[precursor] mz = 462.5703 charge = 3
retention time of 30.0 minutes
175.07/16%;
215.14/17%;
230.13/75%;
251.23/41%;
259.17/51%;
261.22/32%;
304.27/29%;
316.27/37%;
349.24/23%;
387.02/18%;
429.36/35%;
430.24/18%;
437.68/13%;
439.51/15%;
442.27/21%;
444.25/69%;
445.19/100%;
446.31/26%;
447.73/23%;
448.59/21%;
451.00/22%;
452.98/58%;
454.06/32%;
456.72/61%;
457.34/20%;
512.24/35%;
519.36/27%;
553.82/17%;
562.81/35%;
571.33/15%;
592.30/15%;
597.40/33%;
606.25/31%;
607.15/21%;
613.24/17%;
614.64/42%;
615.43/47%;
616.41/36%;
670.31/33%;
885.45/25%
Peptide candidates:
#1 (tmt)-RDSQGTYSSR: almost certain
Monoisotopic mass: 1384.6898 Da; Cleavages seen: 7 of 9; Taxon: Homo sapiens
Fragment annotation:
* 456.72 = precursor-H2O+++
* 251.23 = b2++
* 562.81 = b8++
* 512.24 = y4
* 670.31 = y6
* 606.25 = b9++
* 519.36 = b7++
* 885.45 = y8
* 349.24 = y3
* 553.82 = b8-H2O++
* 613.24 = y5
* 175.07 = y1
* 571.33 = b3-NH3
* 437.68 = b6++

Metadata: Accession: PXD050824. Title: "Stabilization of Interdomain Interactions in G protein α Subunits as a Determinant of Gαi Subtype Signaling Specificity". Derived from Homo sapiens. Proteins were digested with trypsin. Fragment spectra were generated by CID and measured on Orbitrap Fusion. Expect fragment mass errors of up to 0.5 m/z.